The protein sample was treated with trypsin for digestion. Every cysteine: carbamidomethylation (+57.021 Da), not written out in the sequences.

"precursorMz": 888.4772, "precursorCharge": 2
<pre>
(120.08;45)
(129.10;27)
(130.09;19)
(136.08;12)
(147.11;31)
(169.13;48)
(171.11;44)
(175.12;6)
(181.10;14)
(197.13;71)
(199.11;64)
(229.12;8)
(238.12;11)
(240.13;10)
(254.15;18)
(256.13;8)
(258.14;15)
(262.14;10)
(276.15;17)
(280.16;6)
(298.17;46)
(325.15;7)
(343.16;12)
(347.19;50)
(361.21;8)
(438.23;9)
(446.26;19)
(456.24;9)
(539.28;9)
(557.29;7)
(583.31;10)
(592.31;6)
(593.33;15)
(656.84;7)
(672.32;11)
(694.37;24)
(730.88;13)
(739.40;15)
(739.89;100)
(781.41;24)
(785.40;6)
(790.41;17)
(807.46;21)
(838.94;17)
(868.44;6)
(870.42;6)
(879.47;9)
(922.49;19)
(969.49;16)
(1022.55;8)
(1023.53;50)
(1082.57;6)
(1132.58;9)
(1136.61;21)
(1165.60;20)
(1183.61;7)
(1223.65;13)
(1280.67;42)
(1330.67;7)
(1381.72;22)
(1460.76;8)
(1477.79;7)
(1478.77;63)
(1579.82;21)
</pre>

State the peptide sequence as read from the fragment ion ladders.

The neutral mass is 1774.940 Da for the 2+ precursor at m/z 888.4772.

y series, C-terminal end first, starting from the mass of water plus a proton (19.018):
y1 147.11: +128.09 = K
y2 276.15: +129.04 = E
y3 347.19: +71.04 = A
y4 446.26: +99.07 = V
y5 593.33: +147.07 = F
y6 694.37: +101.04 = T
y7 807.46: +113.09 = L/I
y8 922.49: +115.03 = D
y9 1023.53: +101.04 = T
y10 1136.61: +113.08 = L/I
y11 1223.65: +87.04 = S
y12 1280.67: +57.02 = G
y13 1381.72: +101.05 = T
y14 1478.77: +97.05 = P
y15 1579.82: +101.05 = T
End of the y ladder to MH+: 196.13 = possibly P + V (order not shown)

The b series is read from the N-terminus and starts from a proton (1.007):
b2 197.13: +196.12 = possibly P + V (order not shown)
b3 298.17: +101.04 = T
b? 969.49: +671.32 = an unread stretch
b? 1082.57: +113.08 = L/I
b? 1330.67: +248.10 = possibly F + T, or M(+15.99) + T (order not shown)

So far the sequence reads <196.12>TPTGSLTDLTFVAEK, with masses in place of the unread parts. L = Leu or Ile.

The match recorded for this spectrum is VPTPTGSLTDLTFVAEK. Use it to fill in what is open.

196.12 = VP (calculated 196.121)
Calculated mass 1774.935 Da; observed 1774.940 Da.

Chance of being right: 99%
Peak labels: 147.11 = y1; 276.15 = y2; 347.19 = y3; 446.26 = y4; 593.33 = y5; 694.37 = y6; 807.46 = y7; 922.49 = y8; 1023.53 = y9; 1136.61 = y10; 1223.65 = y11; 1280.67 = y12; 1381.72 = y13; 1478.77 = y14; 739.89 = y14²⁺; 1579.82 = y15; 790.41 = y15²⁺; 838.94 = y16²⁺; 197.13 = b2; 298.17 = b3; 969.49 = b10; 1082.57 = b11; 1330.67 = b13; 129.10 = y1-H2O; 130.09 = y1-NH3; 258.14 = y2-H2O; 1460.76 = y14-H2O; 730.88 = y14-H2O²⁺; 781.41 = y15-H2O²⁺; 280.16 = b3-H2O; 1165.60 = b12-H2O; 169.13 = a2; 879.47 = p-H2O²⁺; 171.11 = VA internal; 181.10 = PT-H2O internal; 199.11 = PT internal; 229.12 = DL internal; 238.12 = PTG-H2O internal; 256.13 = PTG internal; 343.16 = PTGS internal; 456.24 = PTGSL internal; 557.29 = PTGSLT internal; 120.08 = imm F